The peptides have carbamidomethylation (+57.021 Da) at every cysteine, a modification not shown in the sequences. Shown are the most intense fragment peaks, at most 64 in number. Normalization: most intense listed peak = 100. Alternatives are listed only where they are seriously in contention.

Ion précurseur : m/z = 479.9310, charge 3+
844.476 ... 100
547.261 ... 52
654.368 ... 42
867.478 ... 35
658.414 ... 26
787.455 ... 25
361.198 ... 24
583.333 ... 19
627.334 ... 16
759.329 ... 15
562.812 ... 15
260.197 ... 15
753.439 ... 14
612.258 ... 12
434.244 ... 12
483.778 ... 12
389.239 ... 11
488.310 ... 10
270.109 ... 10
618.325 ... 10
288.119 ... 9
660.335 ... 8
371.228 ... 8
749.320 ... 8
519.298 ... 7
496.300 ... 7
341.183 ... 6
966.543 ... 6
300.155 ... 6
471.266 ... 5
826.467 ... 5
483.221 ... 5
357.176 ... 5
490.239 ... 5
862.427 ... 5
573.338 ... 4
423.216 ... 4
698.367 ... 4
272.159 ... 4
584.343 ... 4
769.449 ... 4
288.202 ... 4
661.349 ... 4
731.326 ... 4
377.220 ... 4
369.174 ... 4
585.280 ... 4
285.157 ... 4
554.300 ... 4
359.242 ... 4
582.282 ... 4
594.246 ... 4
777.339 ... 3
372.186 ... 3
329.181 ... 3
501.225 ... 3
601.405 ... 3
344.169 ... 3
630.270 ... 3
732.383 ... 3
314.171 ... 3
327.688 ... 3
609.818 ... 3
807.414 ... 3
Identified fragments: y2 +LR = 288.202, y3 +A = 359.242, y4 +H = 496.300, y5 +S = 583.333, y6 +A = 654.368, y6^2 = 327.688, y7 +V = 753.439, y7^2 = 377.220, y8 +N = 867.478, y8^2 = 434.244, y9 +V = 966.543, y9^2 = 483.778, y10^2 +A = 519.298, y11^2 +S = 562.812, y12^2 +E = 627.334, b3 +ALE = 314.171, y11-NH3^2 = 554.300, y12-H2O^2 = 618.325, internal ESA-H2O = 270.109, internal AVN = 285.157, internal ESA = 288.119, internal SAVN = 372.186
Best match: ALESAVNVASHALR (near certain)
Modified residues: none; Chemical formula: C61H104N20O20; Theoretical neutral mass: 1436.7736 Da; Error: -1.7 ppm; Cleavages seen: 11 of 13; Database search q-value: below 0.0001; Species: Myxococcus xanthus; Stretches of unproven order: A1-L2, L13-R14
Likely co-fragmented peptide: IGEGLVELK, charge 2, m/z 479.28; its peaks: y2 = 260.197, b3 = 300.155, b4 = 357.176, y3 = 389.239, y4 = 488.310, y6 = 658.414, y7 = 787.455, y8 = 844.476

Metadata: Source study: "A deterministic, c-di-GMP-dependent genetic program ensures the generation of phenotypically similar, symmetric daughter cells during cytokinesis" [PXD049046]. The origin of the sample is Myxococcus xanthus. Recorded for this sample: material: cells; treatment: biotin 100 µM and cephalexin 35 µg/ml; time: 4 h; medium: 1% CTT liquid medium; extract: streptavidin enrichment of biotinylated proteins, on-bead tryptic digest. Enzyme: trypsin. Run on Orbitrap Exploris 480, fragmented with HCD.